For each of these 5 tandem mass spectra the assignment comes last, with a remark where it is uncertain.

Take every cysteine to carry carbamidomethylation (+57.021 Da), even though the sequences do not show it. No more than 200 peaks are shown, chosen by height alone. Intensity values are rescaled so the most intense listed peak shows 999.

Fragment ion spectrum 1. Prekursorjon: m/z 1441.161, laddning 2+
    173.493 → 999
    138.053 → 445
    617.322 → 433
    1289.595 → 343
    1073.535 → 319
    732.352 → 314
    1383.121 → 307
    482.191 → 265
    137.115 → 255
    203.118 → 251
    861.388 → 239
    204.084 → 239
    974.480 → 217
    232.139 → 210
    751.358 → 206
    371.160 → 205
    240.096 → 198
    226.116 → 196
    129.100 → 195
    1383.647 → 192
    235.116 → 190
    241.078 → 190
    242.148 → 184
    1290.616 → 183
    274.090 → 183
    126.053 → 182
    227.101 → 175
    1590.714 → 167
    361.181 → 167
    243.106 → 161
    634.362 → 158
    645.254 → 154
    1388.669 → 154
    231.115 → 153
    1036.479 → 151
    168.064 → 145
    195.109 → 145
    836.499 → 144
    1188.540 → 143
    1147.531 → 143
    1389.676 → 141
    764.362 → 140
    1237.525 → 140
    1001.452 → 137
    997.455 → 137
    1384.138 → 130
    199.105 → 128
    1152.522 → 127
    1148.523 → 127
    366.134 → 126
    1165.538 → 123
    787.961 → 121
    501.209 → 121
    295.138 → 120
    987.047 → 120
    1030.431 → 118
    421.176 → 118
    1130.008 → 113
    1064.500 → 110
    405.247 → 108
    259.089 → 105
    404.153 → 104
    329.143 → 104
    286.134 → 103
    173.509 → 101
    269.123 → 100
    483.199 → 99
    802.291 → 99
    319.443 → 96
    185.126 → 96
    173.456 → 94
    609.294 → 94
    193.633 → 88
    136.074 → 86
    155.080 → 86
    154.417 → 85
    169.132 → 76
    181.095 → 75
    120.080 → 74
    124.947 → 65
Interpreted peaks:
  203.118 a2
  231.115 b2
  232.139 y2
  361.181 y3
  609.294 b6-NH3
  617.322 y5
  732.352 y6
  751.358 y13-H2O++
  861.388 y7
  974.480 y8
  1001.452 y18++
  1064.500 b11-H3PO4
  1073.535 y9
  1188.540 y10
  1289.595 y11
  1290.616 y11 isotope
  1388.669 y12
  1389.676 y12 isotope
  1590.714 y14
Possible identities: {"MVIQGPSS[+79.9663]PQGEAMVTDVLEDQKEGR": 0.75, "MVIQGPS[+79.9663]SPQGEAMVTDVLEDQKEGR": 0.25}
These differ only in where the modification sits.

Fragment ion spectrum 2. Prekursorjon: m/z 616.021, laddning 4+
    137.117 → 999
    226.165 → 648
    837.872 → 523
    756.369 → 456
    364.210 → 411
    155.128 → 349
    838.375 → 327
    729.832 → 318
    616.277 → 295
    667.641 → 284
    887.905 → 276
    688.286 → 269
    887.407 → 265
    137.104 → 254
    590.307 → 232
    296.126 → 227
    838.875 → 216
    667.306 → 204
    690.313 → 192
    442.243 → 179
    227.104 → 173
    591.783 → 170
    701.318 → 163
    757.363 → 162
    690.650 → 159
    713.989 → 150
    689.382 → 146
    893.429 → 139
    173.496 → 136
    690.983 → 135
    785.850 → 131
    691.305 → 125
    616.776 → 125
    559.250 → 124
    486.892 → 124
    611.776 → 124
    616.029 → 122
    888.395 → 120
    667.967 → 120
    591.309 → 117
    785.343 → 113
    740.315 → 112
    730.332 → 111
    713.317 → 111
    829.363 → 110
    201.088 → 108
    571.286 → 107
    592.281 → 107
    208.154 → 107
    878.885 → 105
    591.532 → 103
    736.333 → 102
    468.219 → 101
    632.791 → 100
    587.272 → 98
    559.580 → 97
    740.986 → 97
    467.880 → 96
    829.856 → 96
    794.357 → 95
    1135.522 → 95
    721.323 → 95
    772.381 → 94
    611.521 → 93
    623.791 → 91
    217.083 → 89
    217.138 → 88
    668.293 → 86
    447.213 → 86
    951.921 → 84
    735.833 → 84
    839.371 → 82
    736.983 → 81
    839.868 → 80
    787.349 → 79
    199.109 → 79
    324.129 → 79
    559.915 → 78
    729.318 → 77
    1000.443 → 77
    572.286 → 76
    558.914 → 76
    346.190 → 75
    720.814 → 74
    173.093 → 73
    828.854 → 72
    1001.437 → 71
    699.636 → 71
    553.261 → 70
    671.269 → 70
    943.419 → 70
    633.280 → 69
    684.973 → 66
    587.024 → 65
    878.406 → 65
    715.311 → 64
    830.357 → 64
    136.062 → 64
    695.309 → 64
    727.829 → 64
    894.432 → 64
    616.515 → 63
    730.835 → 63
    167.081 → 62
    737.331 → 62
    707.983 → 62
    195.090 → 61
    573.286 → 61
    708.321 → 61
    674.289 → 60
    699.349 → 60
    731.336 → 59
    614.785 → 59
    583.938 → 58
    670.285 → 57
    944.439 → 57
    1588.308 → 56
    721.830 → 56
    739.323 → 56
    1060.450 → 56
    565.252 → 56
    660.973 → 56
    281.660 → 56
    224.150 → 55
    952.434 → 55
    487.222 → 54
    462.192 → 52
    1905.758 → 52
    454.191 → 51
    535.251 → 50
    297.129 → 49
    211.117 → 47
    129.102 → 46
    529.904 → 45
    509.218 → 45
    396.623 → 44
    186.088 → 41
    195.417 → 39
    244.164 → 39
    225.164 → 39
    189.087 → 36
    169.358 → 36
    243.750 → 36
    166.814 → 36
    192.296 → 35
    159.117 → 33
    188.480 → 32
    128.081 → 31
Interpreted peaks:
  137.117 y1-H2O
  155.128 y1
  173.093 internal-EA-CO
  186.088 internal-GQ
  189.087 internal-SE-CO
  195.090 internal-GH
  199.109 internal-PE-CO
  201.088 internal-EA
  208.154 y2-H2O
  217.083 internal-SE
  224.150 b2
  226.165 y2
  227.104 internal-PE
  324.129 internal-EGH
  364.210 b4-H3PO4
  442.243 y4
  447.213 y8++
  462.192 b4
  467.880 y12+++
  468.219 y12+++ isotope
  486.892 y13+++
  487.222 y13+++ isotope
  509.218 internal-HENQ
  529.904 y14+++
  558.914 y15+++
  559.250 b5
  571.286 y5
  572.286 y5 isotope
  590.307 b6-H3PO4
  591.309 b6-H3PO4 isotope
  591.532 prec-H3PO4++++
  591.783 prec-H3PO4++++ isotope
  611.521 prec-H2O++++
  611.776 prec-NH3++++
  616.029 prec++++
  616.277 prec++++ isotope
  623.791 y11-H2O++
  632.791 y11++
  667.306 y18+++
  667.641 y18+++ isotope
  667.967 y18+++ 2nd isotope
  668.293 y18+++ 3rd isotope
  670.285 b6-H2O
  671.269 b6-NH3
  688.286 b6
  689.382 b7-H3PO4
  699.349 y6
  701.318 y12++
  720.814 b13++
  721.323 y13-NH3++
  721.830 y13-NH3++ isotope
  729.832 y13++
  730.332 y13++ isotope
  730.835 y13++ 2nd isotope
  731.336 y13++ 3rd isotope
  735.833 b14-H3PO4++
  736.333 b14-H3PO4++ isotope
  756.369 y7
  757.363 y7 isotope
  785.343 y14-H2O++
  785.850 y14-NH3++
  787.349 b7
  794.357 y14++
  828.854 y15-H2O++
  829.363 y15-NH3++
  829.856 y15-NH3++ isotope
  830.357 y15-NH3++ 2nd isotope
  837.872 y15++
  838.375 y15++ isotope
  838.875 y15++ 2nd isotope
  839.371 y15++ 3rd isotope
  878.406 y16-H2O++
  878.885 y16-NH3++
  887.407 y16++
  887.905 y16++ isotope
  888.395 y16++ 2nd isotope
  893.429 y8
  894.432 y8 isotope
  943.419 y17-NH3++
  951.921 y17++
  952.434 y17++ isotope
  1000.443 y18++
  1060.450 b10
  1135.522 y10
Possible identities: {"K[+8.0142]SAS[+79.9663]PEVSEGHENQHGQESEAK[+8.0142]": 0.90, "K[+8.0142]S[+79.9663]ASPEVSEGHENQHGQESEAK[+8.0142]": 0.10}
These differ only in where the modification sits.

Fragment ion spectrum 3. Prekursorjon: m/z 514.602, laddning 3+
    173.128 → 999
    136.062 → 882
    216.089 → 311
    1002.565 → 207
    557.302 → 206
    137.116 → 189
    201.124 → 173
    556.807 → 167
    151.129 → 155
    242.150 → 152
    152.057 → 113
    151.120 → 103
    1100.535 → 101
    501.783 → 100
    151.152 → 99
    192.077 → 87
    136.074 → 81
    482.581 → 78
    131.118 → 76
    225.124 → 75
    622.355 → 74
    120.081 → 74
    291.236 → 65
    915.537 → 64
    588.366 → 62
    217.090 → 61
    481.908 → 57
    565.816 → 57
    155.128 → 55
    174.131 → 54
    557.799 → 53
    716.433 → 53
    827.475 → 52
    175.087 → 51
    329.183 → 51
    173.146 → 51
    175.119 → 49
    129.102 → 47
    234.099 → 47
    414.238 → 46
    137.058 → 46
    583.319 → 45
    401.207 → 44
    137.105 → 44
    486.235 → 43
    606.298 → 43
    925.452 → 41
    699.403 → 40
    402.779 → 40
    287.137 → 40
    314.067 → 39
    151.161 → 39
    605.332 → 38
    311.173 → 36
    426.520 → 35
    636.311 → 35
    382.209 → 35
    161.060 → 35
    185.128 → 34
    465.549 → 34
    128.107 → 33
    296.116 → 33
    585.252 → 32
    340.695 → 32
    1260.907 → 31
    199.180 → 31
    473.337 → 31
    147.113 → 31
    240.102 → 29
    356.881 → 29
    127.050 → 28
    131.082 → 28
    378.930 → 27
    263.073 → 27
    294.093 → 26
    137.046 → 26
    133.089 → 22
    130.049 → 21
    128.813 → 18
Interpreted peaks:
  137.116 y1-H2O
  155.128 y1
  173.128 a2
  174.131 a2 isotope
  201.124 b2
  287.137 internal-QSA
  291.236 y2
  311.173 internal-IQS-H2O
  329.183 internal-IQS
  473.337 y4-H3PO4
  501.783 y9-H3PO4++
  565.816 y10-H3PO4++
  583.319 b6-NH3
  588.366 y5-H3PO4
  606.298 y10-NH3++
  622.355 y11-H3PO4++
  716.433 y6-H3PO4
  915.537 y8-H3PO4
  925.452 y7-NH3
  1002.565 y9-H3PO4
  1100.535 y9
Possible identities: {"SIIQSAQQDS[+79.9663]IK[+8.0142]K[+8.0142]": 0.99}

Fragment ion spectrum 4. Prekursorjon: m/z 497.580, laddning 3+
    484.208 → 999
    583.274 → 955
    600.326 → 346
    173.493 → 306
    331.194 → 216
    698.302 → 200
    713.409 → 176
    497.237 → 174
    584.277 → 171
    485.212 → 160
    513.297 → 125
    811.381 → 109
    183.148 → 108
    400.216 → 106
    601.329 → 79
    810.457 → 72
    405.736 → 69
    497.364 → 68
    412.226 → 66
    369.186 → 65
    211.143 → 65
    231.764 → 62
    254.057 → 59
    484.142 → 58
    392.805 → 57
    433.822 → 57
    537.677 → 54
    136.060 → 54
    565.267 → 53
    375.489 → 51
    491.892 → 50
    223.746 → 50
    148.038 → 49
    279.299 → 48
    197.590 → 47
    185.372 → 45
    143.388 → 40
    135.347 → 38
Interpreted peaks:
  183.148 internal-PL-CO
  211.143 internal-PL
  331.194 y3
  369.186 b3
  400.216 y4-H3PO4
  405.736 y8-H3PO4++
  484.208 b4
  485.212 b4 isotope
  491.892 prec-NH3+++
  513.297 y5-H3PO4
  565.267 b5-H2O
  583.274 b5
  584.277 b5 isotope
  600.326 y6-H3PO4
  601.329 y6-H3PO4 isotope
  698.302 y6
  713.409 y7-H3PO4
  810.457 y8-H3PO4
  811.381 y7
Possible identities: {"RPDDVPLSLS[+79.9663]PSK": 0.95}

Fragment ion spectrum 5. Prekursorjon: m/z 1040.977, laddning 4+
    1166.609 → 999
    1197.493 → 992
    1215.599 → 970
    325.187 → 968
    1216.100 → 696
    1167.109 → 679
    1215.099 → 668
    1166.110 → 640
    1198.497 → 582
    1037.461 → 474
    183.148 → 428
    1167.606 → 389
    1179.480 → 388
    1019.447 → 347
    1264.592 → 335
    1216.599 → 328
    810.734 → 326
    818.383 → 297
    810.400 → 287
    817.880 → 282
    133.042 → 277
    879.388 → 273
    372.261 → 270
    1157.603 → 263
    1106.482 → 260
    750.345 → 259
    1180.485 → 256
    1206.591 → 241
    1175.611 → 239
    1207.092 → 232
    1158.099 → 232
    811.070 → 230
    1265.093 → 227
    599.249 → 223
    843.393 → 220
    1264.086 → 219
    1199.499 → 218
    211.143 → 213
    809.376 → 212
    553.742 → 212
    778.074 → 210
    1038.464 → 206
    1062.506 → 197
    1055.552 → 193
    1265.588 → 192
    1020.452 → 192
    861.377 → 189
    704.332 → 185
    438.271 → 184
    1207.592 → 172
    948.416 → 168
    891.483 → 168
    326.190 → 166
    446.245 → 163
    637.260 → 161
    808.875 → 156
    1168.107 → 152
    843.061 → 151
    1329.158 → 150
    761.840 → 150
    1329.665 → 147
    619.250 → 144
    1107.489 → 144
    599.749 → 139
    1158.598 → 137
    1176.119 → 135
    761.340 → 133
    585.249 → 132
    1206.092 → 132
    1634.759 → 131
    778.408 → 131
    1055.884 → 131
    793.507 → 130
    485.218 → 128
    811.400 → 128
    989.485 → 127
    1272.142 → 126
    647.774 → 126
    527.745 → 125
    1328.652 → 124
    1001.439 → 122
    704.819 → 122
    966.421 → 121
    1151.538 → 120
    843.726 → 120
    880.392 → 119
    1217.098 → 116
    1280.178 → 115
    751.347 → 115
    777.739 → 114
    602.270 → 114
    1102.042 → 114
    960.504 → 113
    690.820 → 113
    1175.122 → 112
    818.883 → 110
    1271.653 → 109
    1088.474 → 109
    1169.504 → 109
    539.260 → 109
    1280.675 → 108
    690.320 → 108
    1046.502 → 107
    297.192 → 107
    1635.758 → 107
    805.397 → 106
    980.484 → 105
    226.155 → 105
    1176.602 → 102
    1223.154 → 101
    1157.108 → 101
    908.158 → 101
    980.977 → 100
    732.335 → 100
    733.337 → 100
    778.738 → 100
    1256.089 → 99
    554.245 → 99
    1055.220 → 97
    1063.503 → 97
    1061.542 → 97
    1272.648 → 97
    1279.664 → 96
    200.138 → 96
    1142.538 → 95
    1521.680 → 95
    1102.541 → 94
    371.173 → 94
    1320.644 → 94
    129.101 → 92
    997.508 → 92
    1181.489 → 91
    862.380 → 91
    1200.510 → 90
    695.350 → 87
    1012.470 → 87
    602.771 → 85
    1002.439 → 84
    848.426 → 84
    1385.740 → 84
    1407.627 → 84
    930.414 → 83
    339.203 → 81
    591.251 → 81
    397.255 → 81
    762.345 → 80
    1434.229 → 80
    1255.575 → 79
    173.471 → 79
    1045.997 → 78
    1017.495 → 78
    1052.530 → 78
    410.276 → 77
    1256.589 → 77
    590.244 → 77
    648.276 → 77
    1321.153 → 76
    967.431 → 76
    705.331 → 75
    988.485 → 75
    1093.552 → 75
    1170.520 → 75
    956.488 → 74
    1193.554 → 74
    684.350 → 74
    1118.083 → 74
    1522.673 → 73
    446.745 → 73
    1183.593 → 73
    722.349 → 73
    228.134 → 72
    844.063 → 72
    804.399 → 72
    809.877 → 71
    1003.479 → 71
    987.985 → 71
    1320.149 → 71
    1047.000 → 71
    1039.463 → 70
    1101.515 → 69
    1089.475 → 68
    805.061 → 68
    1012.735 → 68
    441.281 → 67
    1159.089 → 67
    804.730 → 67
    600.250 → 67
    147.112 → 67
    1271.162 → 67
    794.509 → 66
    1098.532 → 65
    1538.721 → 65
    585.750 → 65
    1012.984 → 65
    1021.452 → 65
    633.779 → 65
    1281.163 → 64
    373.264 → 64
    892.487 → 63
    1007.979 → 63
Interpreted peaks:
  129.101 y1-H2O
  133.042 imm. C(cam)
  147.112 y1
  183.148 internal-PL-CO
  200.138 internal-LN-CO
  211.143 internal-PL
  226.155 internal-PK
  228.134 internal-LN
  325.187 internal-PLN
  326.190 internal-PLN isotope
  339.203 internal-PLQ
  371.173 internal-CPL
  372.261 y3
  373.264 y3 isotope
  397.255 y7-H3PO4++
  438.271 internal-PLNL
  441.281 y4-H3PO4
  446.245 y7++
  446.745 y7++ isotope
  485.218 internal-CPLN
  539.260 y4
  590.244 b11-H2O++
  599.249 b11++
  599.749 b11++ isotope
  600.250 b11++ 2nd isotope
  619.250 b6-H2O
  637.260 b6
  647.774 b12++
  648.276 b12++ isotope
  684.350 y11-H3PO4++
  722.349 a7
  732.335 b7-H2O
  750.345 b7
  751.347 b7 isotope
  761.340 b14++
  761.840 b14++ isotope
  762.345 b14++ 2nd isotope
  793.507 y7-H3PO4
  794.509 y7-H3PO4 isotope
  808.875 b15-H2O++
  809.376 b15-NH3++
  809.877 b15-NH3++ isotope
  817.880 b15++
  818.383 b15++ isotope
  818.883 b15++ 2nd isotope
  843.061 y21+++
  843.393 y21+++ isotope
  843.726 y21+++ 2nd isotope
  844.063 y21+++ 3rd isotope
  861.377 b8-H2O
  862.380 b8-H2O isotope
  879.388 b8
  880.392 b8 isotope
  891.483 y7
  892.487 y7 isotope
  948.416 b9-H2O
  960.504 y8-H3PO4
  966.421 b9
  967.431 b9 isotope
  1019.447 b10-H2O
  1020.452 b10-H2O isotope
  1021.452 b10-H2O 2nd isotope
  1037.461 b10
  1038.464 b10 isotope
  1039.463 b10 2nd isotope
  1045.997 y18-H3PO4++
  1046.502 y18-H3PO4++ isotope
  1047.000 y18-H3PO4++ 2nd isotope
  1169.504 a11
  1170.520 a11 isotope
  1179.480 b11-H2O
  1180.485 b11-H2O isotope
  1181.489 b11-H2O 2nd isotope
  1197.493 b11
  1198.497 b11 isotope
  1199.499 b11 2nd isotope
  1200.510 b11 3rd isotope
  1215.099 y21-H3PO4++
  1215.599 y21-H3PO4++ isotope
  1216.100 y21-H3PO4++ 2nd isotope
  1216.599 y21-H3PO4++ 3rd isotope
  1264.086 y21++
  1264.592 y21++ isotope
  1265.093 y21++ 2nd isotope
  1265.588 y21++ 3rd isotope
  1328.652 y23-H3PO4++
  1329.158 y23-H3PO4++ isotope
  1329.665 y23-H3PO4++ 2nd isotope
  1407.627 b13
  1521.680 b14
  1522.673 b14 isotope
  1634.759 b15
  1635.758 b15 isotope
Possible identities: {"EGPTDHLESACPLNLPLQNNHTAADMYLS[+79.9663]PVRS[+79.9663]PKK": 0.95}

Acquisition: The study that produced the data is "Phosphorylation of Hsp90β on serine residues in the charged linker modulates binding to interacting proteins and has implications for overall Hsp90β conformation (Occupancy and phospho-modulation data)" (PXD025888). Species: Homo sapiens. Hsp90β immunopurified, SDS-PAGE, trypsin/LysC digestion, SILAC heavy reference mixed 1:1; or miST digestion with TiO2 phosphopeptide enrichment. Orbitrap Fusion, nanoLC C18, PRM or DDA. Instrument | Orbitrap Fusion.